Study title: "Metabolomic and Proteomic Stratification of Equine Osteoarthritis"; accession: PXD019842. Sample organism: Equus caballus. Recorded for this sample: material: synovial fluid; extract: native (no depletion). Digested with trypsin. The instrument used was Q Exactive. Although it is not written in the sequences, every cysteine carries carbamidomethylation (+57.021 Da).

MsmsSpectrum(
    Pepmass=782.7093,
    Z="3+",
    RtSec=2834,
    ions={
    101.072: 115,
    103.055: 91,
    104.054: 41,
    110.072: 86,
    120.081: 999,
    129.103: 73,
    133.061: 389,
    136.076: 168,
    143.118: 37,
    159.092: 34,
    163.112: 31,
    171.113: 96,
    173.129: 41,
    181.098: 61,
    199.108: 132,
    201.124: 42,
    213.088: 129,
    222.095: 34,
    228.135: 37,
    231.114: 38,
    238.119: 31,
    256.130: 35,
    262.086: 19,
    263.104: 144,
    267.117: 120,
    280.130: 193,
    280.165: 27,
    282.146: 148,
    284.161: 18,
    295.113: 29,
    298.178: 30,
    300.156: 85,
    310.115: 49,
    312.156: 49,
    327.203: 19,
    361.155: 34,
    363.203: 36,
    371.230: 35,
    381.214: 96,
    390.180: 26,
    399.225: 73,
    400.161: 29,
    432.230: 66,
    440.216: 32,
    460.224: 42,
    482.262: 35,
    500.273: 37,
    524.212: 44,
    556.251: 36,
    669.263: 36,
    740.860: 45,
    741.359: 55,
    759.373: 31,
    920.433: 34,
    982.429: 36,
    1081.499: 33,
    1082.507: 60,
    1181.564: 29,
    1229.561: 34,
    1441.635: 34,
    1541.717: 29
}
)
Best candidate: TPTVTCVVVDVGHDFPDVQFN
Posterior probability: 90%
PTMs: only the fixed ones
Calculated monoisotopic mass: 2345.0998 Da
Explained intensity: 73%
Cleavage: one end was not made by the enzyme
Matched peaks: imm(Q) = 101.072; imm(H) = 110.072; imm(F) = 120.081; y1 = 133.061; a2 = 171.113; int. TV-CO = 173.129; b2-H2O = 181.098; b2 = 199.108; int. TV = 201.124; int. PD = 213.088; int. VQ = 228.135; int. TC = 262.086; y2-NH3 = 263.104; y2 = 280.130; int. PTV-H2O = 280.165; b3-H2O = 282.146; int. PTV = 298.178; b3 = 300.156; int. GHD = 310.115; int. PDV = 312.156; int. VTC = 361.155; a4 = 371.230; b4-H2O = 381.214; y3-H2O = 390.180; b4 = 399.225; int. HDF = 400.161; int. PDVQ = 440.216; int. VTCV = 460.224; b5-H2O = 482.262; b5 = 500.273; b14 2+ = 740.860; b7-H2O = 741.359; b7 = 759.373; b17 2+ = 920.433